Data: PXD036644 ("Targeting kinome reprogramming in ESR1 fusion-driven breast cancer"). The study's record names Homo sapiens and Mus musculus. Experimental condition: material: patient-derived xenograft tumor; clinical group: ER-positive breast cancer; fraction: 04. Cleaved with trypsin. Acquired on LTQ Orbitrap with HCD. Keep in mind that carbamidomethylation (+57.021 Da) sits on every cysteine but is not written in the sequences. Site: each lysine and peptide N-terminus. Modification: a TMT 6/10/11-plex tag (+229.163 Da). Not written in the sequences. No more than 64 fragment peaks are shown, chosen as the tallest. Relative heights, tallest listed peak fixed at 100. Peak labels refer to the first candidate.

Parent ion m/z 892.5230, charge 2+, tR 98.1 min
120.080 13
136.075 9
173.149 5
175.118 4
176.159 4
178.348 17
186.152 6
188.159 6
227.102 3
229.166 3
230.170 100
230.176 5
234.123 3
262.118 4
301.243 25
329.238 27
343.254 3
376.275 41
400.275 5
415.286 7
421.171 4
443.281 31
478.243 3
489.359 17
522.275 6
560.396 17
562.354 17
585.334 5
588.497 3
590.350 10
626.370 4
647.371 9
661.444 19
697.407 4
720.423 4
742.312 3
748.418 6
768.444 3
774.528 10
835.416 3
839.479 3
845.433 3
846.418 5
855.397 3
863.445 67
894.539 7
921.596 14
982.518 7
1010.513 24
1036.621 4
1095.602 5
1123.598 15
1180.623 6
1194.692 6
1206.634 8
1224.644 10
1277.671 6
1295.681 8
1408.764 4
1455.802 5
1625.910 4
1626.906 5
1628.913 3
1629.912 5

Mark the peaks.
y1 +K (376.275), y2 +I (489.359), y3 +A (560.396), y4 +T (661.444), y5 +L (774.528), y6 +F (921.596), y7 +D (1036.621), y9 +GT (1194.692), y11 +NF (1455.802), b1 +V (329.238), b2 +N (443.281), b3 +F (590.350), b4 +G (647.371), b5 +T (748.418), b6 +D (863.445), b7 +F (1010.513), b8 +L (1123.598), b9 +T (1224.644), b10 +A (1295.681), b11 +I (1408.764), b6-H2O (845.433), b6-NH3 (846.418), b9-H2O (1206.634), b10-H2O (1277.671), a1 (301.243), a2 (415.286), a3 (562.354), a5 (720.423), a7 (982.518), a8 (1095.602), int NF-CO (234.123), int NF (262.118), int FGTD (421.171), F immonium (120.080), whole tag (230.170)

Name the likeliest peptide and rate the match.
VNFGTDFLTAIK
ID confidence: secure
Not ruled out: none